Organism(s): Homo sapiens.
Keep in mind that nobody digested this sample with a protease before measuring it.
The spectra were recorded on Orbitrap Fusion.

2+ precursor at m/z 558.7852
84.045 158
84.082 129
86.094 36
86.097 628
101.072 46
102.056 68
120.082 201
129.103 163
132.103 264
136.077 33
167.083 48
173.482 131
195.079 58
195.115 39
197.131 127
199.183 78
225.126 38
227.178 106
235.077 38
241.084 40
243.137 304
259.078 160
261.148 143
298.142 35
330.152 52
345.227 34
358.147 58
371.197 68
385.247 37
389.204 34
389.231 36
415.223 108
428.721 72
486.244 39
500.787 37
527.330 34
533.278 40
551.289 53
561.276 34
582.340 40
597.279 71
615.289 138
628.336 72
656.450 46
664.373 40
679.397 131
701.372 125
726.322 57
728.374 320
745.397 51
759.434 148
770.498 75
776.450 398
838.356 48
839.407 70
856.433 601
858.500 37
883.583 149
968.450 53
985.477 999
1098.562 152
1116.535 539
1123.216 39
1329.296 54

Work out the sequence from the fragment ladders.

The neutral mass is 1115.556 Da for the 2+ precursor at m/z 558.7852.

Reading from the C-terminal end, the y series starts at water plus a proton (19.018):
y1 132.103: +113.085 = L/I
y2 261.148: +129.045 = E
y3 389.204: +128.056 = Q
y(n) 759.434: +370.230 = a stretch of undetermined residues
y(n) 858.500: +99.066 = V
From the final y ion to the whole peptide (MH+): 258.06 = a stretch of undetermined residues

Reading the b ions from the N-terminus, with a proton (1.007) as the start:
b2 259.078: +258.071 = maybe E + E
b3 358.147: +99.069 = V
b4 486.244: +128.097 = K
b5 615.289: +129.045 = E
b6 728.374: +113.085 = L/I
b7 856.433: +128.059 = Q
b8 985.477: +129.044 = E
Between the last b ion and the whole peptide (MH+ - H2O): 113.08 = L/I

These steps get as far as <gap 258.071>VKELQEL, leaving the gaps open. Any L could be I.

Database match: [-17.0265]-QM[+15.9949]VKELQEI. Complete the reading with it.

[-17.0265]-QM[+15.9949] accounts for the 258.071 gap (calc. 258.067).
Its calculated mass is 1115.553 Da, and the precursor gives 1115.556.

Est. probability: 99%
Labelled peaks:
84.045,a1
84.082,Imm-K-17
86.097,Imm-L/I
101.072,Imm-Q
102.056,Imm-E
132.103,y1
195.079,b2-64
243.137,y2-18
259.078,b2
261.148,y2
330.152,a3
358.147,b3
371.197,y3-18
389.204,y3
428.721,b7(2+)
486.244,b4
551.289,b5-64
597.279,b5-18
615.289,b5
664.373,b6-64
728.374,b6
759.434,y6
839.407,b7-17
856.433,b7
858.500,y7
968.450,b8-17
985.477,b8